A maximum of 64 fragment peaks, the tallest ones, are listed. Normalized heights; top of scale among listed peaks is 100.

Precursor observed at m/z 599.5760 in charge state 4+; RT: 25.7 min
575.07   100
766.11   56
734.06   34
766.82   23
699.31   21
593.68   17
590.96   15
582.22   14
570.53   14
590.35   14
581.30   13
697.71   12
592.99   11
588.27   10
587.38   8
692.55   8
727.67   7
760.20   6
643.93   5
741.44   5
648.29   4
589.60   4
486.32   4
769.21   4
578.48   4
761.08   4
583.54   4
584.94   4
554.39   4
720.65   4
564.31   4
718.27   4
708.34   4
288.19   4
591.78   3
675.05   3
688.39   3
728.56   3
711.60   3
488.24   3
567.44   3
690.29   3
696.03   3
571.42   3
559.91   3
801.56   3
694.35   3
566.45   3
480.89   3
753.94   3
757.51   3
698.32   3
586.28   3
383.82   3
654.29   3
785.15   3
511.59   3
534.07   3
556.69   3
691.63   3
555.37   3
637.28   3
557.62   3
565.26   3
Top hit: VPLKVQEADEAKLQQTEAELR (99%)
Precursor error: -0.2 ppm
Bond coverage: 6 of 20
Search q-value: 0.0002
Taxon: Equus caballus
Order not fixed by the main ion series: V1-P2, L3-A8, D9-A11, K12-T16, A18-E19, L20-R21
Fragment annotation:
575.07   100 unassigned
766.11   56 y_13^2+
734.06   34 y_19^3+
766.82   23 unassigned
699.31   21 unassigned
593.68   17 b_16^3+
590.96   15 b_11^2+
582.22   14 b_11-H2O^2+ or b_11-NH3^2+
570.53   14 unassigned
590.35   14 unassigned
581.30   13 unassigned
697.71   12 unassigned
592.99   11 unassigned
588.27   10 unassigned
587.38   8 unassigned
692.55   8 unassigned
727.67   7 unassigned
760.20   6 unassigned
643.93   5 unassigned
741.44   5 unassigned
648.29   4 unassigned
589.60   4 unassigned
486.32   4 unassigned
769.21   4 unassigned
578.48   4 unassigned
761.08   4 unassigned
583.54   4 unassigned
584.94   4 unassigned
554.39   4 unassigned
720.65   4 unassigned
564.31   4 unassigned
718.27   4 unassigned
708.34   4 unassigned
288.19   4 y_2
591.78   3 unassigned
675.05   3 unassigned
688.39   3 unassigned
728.56   3 unassigned
711.60   3 unassigned
488.24   3 y_4
567.44   3 unassigned
690.29   3 unassigned
696.03   3 unassigned
571.42   3 unassigned
559.91   3 unassigned
801.56   3 unassigned
694.35   3 unassigned
566.45   3 unassigned
480.89   3 unassigned
753.94   3 unassigned
757.51   3 unassigned
698.32   3 unassigned
586.28   3 unassigned
383.82   3 unassigned
654.29   3 unassigned
785.15   3 unassigned
511.59   3 unassigned
534.07   3 unassigned
556.69   3 unassigned
691.63   3 unassigned
555.37   3 unassigned
637.28   3 unassigned
557.62   3 unassigned
565.26   3 unassigned

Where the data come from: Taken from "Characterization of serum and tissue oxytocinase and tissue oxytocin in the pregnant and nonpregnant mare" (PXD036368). The origin of the sample is Equus caballus. Protease for the digest: trypsin. Source instrument: Orbitrap Fusion. Fragments were measured at unit resolution, so match them within 0.5 m/z.